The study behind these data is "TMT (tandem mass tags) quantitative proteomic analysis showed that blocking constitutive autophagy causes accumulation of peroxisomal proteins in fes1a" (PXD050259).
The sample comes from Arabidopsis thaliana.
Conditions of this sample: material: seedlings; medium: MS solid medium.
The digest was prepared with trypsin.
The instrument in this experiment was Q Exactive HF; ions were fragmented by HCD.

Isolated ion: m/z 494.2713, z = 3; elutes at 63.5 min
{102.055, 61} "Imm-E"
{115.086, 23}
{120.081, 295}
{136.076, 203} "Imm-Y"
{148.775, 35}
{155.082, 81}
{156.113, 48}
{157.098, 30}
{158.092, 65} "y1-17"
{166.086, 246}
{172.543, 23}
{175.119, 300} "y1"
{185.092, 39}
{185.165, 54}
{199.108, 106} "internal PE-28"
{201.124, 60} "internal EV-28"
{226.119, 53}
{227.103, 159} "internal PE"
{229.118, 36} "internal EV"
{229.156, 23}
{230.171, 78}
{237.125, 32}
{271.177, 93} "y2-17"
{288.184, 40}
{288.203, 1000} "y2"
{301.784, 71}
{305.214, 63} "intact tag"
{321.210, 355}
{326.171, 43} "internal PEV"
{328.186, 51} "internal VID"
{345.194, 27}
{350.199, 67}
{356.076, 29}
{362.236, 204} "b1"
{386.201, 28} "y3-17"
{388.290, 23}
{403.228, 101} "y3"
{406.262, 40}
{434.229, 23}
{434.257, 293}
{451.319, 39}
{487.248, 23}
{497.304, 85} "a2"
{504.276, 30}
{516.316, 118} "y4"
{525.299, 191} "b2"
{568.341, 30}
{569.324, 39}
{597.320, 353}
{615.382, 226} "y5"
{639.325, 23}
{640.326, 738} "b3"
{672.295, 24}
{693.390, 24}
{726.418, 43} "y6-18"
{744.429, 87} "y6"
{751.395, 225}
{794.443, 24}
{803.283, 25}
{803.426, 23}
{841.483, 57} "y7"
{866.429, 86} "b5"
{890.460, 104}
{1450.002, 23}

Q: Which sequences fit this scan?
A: {"[TMTpro]-GYDPEVIDIR": "confident, 99%"}

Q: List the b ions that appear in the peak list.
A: b1, b2, b3 and b5.

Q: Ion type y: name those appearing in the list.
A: y1, y2, y3, y4, y5, y6 and y7.